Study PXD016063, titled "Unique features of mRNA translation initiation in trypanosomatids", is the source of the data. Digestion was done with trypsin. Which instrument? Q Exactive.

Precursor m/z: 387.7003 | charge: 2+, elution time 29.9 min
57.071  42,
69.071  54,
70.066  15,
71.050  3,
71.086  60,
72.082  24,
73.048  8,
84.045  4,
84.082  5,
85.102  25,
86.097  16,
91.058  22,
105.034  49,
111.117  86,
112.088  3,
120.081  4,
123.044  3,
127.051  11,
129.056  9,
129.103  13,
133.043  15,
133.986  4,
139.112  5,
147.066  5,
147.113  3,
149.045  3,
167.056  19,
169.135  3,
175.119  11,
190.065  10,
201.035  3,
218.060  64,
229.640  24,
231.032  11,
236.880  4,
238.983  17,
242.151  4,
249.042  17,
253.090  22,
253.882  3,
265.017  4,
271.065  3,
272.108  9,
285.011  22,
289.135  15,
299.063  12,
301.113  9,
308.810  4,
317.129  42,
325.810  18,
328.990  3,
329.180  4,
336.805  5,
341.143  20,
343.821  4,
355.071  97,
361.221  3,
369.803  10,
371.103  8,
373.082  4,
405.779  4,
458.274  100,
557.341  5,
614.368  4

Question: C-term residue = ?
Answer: Arginine, i.e. R.

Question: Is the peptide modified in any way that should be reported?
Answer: Yes (carbamidomethylation on C1).

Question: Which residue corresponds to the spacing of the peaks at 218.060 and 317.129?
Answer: The distance between the peaks is 99.069, which fits the residue mass of valine (V), 99.068.

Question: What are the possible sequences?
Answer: C[Carbamidomethyl]GVPVSR (prob. 0.95)

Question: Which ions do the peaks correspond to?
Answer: 458.274 -> y4, 218.060 -> b2, 317.129 -> b3, 229.640 -> y4++, 72.082 -> Imm-V, 133.043 -> a1, 70.066 -> Imm-P, 289.135 -> a3, 175.119 -> y1, 190.065 -> a2, 557.341 -> y5, 614.368 -> y6, 112.088 -> Imm-R-NH3, 361.221 -> y3

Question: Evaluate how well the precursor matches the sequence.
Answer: Error in ppm: +0.8 (calculated m/z 387.7000).

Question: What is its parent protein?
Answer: Peptidyl-prolyl cis-trans isomerase (Tc00.1047053511825.69, Q4DQ45, Trypanosoma cruzi), residues 182 to 188 (not unique: other genes encoding it, 1).

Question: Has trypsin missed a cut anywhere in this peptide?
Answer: It has none.

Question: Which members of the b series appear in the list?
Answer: b2 and b3.